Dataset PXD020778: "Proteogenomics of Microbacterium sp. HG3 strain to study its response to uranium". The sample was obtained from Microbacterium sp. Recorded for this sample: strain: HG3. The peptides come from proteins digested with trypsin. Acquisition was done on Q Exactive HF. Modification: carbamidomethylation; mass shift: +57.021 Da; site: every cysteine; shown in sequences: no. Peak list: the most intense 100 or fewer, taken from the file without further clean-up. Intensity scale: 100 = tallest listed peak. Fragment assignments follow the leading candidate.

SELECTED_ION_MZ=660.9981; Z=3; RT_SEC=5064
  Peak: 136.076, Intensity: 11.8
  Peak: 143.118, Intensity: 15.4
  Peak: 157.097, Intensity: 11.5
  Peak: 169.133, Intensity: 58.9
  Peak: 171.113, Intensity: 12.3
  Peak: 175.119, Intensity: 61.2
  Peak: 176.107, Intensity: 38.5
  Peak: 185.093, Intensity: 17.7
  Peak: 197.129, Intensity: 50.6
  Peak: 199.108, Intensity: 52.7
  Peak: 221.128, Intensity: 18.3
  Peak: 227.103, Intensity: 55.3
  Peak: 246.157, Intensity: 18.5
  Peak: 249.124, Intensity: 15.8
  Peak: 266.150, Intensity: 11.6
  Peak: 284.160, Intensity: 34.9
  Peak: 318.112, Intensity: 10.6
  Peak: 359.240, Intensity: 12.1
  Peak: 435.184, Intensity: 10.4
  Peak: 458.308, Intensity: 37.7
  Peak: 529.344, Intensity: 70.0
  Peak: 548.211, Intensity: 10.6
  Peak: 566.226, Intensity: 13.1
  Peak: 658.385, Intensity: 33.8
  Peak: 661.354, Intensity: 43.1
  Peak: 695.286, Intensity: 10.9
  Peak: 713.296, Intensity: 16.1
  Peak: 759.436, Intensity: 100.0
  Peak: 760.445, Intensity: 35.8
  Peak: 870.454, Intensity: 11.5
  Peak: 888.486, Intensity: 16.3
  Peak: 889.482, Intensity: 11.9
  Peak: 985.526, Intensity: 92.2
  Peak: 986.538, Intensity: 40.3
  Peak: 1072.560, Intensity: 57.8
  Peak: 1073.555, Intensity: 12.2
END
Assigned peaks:
759.436 y7
985.526 y9
529.344 y5
175.119 y1
169.133 internal-PV-28
1072.560 y10
227.103 internal-PE
199.108 internal-PE-28
197.129 internal-PV
986.538 y9 isotope
458.308 y4
760.445 y7 isotope
284.160 internal-PVS
658.385 y6
246.157 y2
221.128 a2
185.093 internal-SP
888.486 y8
713.296 b6
249.124 b2
143.118 internal-AV-28
566.226 b5
171.113 internal-AV
1073.555 y10 isotope
359.240 y3
889.482 y8 isotope
266.150 internal-PVS-18
870.454 y8-18
157.097 internal-SP-28
695.286 b6-18
318.112 internal-GEM
548.211 b5-18
435.184 b4
Best match: FTGEMFPVSPETEAVIAR, secure, 99%
Modified residues: none | Formula: C89H137N21O28S | Calculated monoisotopic mass: 1979.9663 Da | Bond coverage: 14 of 17